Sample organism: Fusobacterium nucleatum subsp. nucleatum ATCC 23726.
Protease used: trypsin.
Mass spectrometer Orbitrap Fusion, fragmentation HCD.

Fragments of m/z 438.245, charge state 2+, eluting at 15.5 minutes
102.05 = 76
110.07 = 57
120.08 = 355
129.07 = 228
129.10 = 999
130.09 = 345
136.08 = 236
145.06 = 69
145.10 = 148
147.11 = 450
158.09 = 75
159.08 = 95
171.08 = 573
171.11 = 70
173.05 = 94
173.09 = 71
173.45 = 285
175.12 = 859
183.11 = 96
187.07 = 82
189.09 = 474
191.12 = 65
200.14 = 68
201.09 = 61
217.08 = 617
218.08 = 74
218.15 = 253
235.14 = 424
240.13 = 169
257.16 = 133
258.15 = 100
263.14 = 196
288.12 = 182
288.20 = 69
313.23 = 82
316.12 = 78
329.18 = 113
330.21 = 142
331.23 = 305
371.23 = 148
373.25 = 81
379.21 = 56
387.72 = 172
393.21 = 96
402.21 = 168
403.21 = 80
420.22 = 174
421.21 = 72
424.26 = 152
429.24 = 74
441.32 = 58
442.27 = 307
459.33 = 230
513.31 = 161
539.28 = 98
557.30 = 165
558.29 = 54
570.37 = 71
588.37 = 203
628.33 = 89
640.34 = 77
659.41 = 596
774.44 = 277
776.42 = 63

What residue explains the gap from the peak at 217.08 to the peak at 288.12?
The spacing of 71.04 matches alanine (A), whose residue mass is 71.04.

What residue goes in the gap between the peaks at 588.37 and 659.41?
The gap equals 71.04 and corresponds to alanine (A), which has a residue mass of 71.04.

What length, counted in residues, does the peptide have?
It has 8 residues.

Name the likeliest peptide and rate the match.
TDAEKLAK
Probability: 0.99

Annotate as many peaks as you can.
129.10,y1-H2O+
217.08,b2+
659.41,y6+
189.09,a2+
147.11,y1+
130.09,y1-NH3+
442.27,AEKL internal
331.23,y3+
774.44,y7+
218.15,y2+
459.33,y4+
588.37,y5+
288.12,b3+
387.72,y7++
330.21,y6++
329.18,AEK internal
316.12,DAE internal
640.34,b6-H2O+
102.05,imm E
429.24,parent-H2O++
570.37,y5-H2O+
200.14,y2-H2O+
441.32,y4-H2O+
379.21,y7-NH3++

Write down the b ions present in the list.
b2 and b3.

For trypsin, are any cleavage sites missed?
1: after K5.